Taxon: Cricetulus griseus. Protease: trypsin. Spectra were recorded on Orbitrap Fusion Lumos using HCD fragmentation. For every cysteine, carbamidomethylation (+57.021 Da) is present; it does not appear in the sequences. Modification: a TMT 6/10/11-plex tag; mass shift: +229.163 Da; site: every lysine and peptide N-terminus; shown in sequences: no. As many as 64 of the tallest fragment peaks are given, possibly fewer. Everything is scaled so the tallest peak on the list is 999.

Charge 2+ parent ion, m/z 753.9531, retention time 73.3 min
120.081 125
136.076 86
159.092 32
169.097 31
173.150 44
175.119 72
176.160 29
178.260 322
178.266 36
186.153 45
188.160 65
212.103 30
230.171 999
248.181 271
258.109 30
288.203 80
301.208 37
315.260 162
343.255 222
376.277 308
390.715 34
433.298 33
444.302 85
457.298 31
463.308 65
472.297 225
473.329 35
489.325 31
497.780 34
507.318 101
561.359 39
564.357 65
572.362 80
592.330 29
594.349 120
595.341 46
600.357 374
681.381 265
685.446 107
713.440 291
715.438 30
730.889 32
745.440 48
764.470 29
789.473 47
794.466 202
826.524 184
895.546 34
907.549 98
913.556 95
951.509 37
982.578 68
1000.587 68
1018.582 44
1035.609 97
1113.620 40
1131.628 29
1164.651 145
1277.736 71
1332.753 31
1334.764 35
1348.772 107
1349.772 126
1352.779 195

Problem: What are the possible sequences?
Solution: LEQLLSSMK
ID confidence: 99%
Also possible: none close

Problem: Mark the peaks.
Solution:
mz,ion
230.171,tag ion
600.357,b3
376.277,y1
713.440,b4
681.381,y4
472.297,b2
343.255,b1
794.466,y5
826.524,b5
315.260,a1
1164.651,y8
594.349,y3
685.446,a4
507.318,y2
907.549,y6
1035.609,y7
913.556,b6
444.302,a2
572.362,a3
1000.587,b7
982.578,b7-H2O
745.440,prec-NH3²⁺
1018.582,y7-NH3
1113.620,b8-H2O
895.546,b6-H2O
258.109,internal EQ
1131.628,b8

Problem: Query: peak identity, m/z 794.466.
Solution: Ion: y5. m/z: 794.466. Corresponds to the last 5 residues (LSSMK), charge 1+.

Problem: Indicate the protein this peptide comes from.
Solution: Isocitrate dehydrogenase [NAD] subunit, mitochondrial (Idh3b, G3H450), residues 97 to 105.